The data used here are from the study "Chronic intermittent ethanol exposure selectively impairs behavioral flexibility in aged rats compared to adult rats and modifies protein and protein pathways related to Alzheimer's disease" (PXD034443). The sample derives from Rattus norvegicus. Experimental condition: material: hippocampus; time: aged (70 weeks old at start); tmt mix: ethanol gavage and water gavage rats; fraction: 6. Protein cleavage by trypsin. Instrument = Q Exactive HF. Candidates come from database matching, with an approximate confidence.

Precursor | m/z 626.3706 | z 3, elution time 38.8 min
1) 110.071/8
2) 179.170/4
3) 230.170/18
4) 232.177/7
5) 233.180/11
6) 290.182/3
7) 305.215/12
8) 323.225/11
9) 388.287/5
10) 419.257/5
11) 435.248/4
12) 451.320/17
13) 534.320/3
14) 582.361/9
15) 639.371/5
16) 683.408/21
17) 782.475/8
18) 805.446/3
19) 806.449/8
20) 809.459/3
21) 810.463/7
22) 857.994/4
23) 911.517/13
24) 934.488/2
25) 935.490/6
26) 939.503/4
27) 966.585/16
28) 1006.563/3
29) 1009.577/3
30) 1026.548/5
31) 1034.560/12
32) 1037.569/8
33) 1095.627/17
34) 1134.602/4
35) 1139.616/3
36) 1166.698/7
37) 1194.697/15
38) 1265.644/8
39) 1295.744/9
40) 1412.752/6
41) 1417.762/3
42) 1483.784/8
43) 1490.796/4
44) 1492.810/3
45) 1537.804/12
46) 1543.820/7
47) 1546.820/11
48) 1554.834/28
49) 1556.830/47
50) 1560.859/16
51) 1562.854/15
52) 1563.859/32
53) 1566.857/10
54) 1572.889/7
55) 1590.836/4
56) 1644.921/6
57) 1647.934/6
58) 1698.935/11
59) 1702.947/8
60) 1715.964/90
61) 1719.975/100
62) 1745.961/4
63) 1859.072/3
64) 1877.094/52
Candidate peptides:
1) (+304.21)-NK(+304.21)DEVTMK(+304.21), almost certain, 99%
Modified residues: a TMTpro tag on the N-terminus, a TMTpro tag on K2 and a TMTpro tag on K8
Chemical formula: C63[13C]21H144N14[15N]6O24S
Monoisotopic mass: 1876.0910 Da
Share of listed intensity explained: 26%
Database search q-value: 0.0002
Neutral mass: 1876.090 Da
Matched peaks:
whole tag 305.215
b1 419.257
y1 451.320
y2 582.361
b6-H2O 2+ 639.371
y3 683.408
y4 782.475
y5 911.517
b3 966.585
y6 1026.548
b4 1095.627
a5 1166.698
b5 1194.697
b6 1295.744
parent 1877.094